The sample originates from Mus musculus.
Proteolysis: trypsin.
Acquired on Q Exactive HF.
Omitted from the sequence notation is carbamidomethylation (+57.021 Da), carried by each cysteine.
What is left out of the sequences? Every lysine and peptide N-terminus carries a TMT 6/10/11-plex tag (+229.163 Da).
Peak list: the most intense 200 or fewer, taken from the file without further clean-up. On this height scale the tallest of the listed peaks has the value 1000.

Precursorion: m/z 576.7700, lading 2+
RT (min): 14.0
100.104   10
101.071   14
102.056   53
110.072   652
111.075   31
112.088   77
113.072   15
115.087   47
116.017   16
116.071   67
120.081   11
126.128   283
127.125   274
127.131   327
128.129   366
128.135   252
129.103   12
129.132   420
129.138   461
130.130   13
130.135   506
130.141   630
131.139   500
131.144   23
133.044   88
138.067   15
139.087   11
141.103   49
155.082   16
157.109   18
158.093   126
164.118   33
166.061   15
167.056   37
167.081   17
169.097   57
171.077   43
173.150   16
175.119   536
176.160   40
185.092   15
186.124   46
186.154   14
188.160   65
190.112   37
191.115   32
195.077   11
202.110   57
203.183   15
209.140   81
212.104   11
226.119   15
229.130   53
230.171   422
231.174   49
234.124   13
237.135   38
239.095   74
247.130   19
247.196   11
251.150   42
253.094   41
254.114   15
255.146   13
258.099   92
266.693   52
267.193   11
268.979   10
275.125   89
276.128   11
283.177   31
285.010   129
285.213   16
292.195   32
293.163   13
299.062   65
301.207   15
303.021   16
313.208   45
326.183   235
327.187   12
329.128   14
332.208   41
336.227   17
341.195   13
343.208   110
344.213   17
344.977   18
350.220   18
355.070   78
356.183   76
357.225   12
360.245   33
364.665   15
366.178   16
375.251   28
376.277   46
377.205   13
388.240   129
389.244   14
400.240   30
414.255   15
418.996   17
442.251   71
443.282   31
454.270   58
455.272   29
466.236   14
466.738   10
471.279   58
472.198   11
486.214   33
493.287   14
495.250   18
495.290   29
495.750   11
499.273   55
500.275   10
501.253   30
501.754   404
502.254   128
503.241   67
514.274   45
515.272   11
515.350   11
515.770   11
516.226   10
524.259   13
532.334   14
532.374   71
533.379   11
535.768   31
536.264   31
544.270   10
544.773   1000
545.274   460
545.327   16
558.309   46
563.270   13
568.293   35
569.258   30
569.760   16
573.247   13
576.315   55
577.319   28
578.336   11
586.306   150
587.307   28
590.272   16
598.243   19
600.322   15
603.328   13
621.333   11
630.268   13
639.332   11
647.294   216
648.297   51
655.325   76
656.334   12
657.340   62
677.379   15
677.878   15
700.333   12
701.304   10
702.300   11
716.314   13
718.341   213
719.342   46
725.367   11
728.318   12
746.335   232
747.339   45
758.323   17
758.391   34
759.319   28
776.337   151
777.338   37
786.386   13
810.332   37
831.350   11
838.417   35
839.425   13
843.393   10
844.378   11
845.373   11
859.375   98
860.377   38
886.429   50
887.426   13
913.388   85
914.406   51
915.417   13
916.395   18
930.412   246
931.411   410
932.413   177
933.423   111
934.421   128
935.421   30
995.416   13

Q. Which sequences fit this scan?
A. M[Oxidation]EGSCPAR
How sure: 90%

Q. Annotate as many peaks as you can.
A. y1 at 175.12 | y3 at 343.21 | y4 at 503.24 | y5 at 590.27 | y6 at 647.29 | y7 at 776.34 | b1 at 377.21 | b3 at 563.27 | b5 at 810.33 | y1-H2O at 157.11 | y1-NH3 at 158.09 | y2-NH3 at 229.13 | y3-NH3 at 326.18 | y4-NH3 at 486.21 | y5-NH3 at 573.25 | y6-NH3 at 630.27 | y7-H2O at 758.32 | b2-CH4SO at 442.25 | b3-CH4SO at 499.27 | b4-CH4SO at 586.31 | b5-CH4SO at 746.34 | b6-CH4SO at 843.39 | precursor-CH4SO^2 at 544.77 | E immonium at 102.06 | R-NH3 immonium at 112.09 | C(cam) immonium at 133.04 | tag ion at 230.17 | reporter at 126.13 | reporter at 127.13 | reporter at 127.13 | reporter at 128.13 | reporter at 128.14 | reporter at 129.13 | reporter at 129.14 | reporter at 130.13 | reporter at 130.14 | reporter at 130.14 | reporter at 131.14 | reporter at 131.14 | tag ion 13C at 231.17 | y3-NH3 13C at 327.19 | y3 13C at 344.21 | b3-CH4SO 13C at 500.28 | precursor-CH4SO^2 13C at 545.27 | b4-CH4SO 13C at 587.31 | y6 13C at 648.30 | b5-CH4SO 13C at 747.34 | y7 13C at 777.34

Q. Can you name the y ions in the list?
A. y1, y3, y4, y5, y6 and y7.